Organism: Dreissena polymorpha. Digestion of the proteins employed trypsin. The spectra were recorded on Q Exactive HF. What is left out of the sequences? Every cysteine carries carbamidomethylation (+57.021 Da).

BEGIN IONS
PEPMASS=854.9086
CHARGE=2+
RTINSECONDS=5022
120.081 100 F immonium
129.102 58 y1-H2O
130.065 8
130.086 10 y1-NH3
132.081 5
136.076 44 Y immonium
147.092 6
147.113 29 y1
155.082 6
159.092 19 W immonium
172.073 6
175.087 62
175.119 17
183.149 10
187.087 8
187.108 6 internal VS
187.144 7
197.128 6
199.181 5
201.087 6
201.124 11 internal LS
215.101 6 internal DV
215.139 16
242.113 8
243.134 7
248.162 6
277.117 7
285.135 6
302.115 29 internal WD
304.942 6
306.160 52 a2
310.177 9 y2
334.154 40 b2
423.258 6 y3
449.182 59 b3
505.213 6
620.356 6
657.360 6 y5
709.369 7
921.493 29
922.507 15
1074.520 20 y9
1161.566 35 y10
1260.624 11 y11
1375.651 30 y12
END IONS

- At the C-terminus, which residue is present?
  Residue: lysine (K).

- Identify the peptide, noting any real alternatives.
  FWDVSGSCLSFLYK
Confidence in the match: high, 99%

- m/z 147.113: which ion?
  The annotation at m/z 147.113 is y1, which stands for the last residue (K), charge 1+.

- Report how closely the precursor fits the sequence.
  The theoretical value, m/z 854.9056, yields a relative error of +3.5 ppm.

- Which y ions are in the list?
  y1, y2, y3, y5, y9, y10, y11 and y12.

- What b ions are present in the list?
  b2 and b3.